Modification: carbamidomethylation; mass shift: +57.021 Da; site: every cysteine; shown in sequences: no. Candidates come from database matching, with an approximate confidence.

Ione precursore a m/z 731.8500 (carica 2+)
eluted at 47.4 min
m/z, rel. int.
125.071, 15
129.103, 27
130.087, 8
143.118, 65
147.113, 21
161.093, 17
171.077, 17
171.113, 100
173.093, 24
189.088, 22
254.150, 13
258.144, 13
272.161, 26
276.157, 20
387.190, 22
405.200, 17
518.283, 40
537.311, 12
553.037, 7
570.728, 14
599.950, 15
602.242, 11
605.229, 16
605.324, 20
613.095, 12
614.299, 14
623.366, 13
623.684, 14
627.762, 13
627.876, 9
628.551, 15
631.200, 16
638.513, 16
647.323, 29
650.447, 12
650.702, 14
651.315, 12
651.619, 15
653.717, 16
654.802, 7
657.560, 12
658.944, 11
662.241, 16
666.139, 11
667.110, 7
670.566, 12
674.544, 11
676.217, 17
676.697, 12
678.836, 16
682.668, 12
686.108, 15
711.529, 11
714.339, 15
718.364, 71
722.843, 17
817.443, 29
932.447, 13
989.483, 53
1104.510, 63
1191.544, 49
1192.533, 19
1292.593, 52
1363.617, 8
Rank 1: VATSDGDVAELQ[Deamidated]EK
Est. probability: 99%
Close rivals: n/a
Mods: deamidation on Q12
Formula: C60H99N15O27
Mass error: +1.3 ppm
Intensity explained: 59%
Backbone bonds with an ion: 11 of 13
Order not fixed by the main ion series: G6-V8
Fragment matches: 171.113 [b2]; 718.364 [y6]; 143.118 [a2]; 1104.510 [y10]; 989.483 [y9]; 1292.593 [y12]; 1191.544 [y11]; 518.283 [y4]; 647.323 [y5]; 129.103 [y1-H2O]; 272.161 [b3]; 173.093 [int AT]; 387.190 [y3-H2O]; 189.088 [int TS]; 147.113 [y1]; 276.157 [y2]; 405.200 [y3]; 171.077 [int TS-H2O]; 722.843 [p-H2O++]; 161.093 [int TS-CO]; 258.144 [y2-H2O]; 254.150 [b3-H2O]; 130.087 [y1-NH3]; 1363.617 [y13]

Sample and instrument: The study covers Homo sapiens and Mus musculus. Experimental condition: material: cortex; genotype: wild type; treatment: immunoprecipitation with anti-CUL3; time: adult; extract: immunoprecipitate. Enzyme used for proteolysis: trypsin. Peptides were fragmented with HCD and the spectra were recorded on Q Exactive.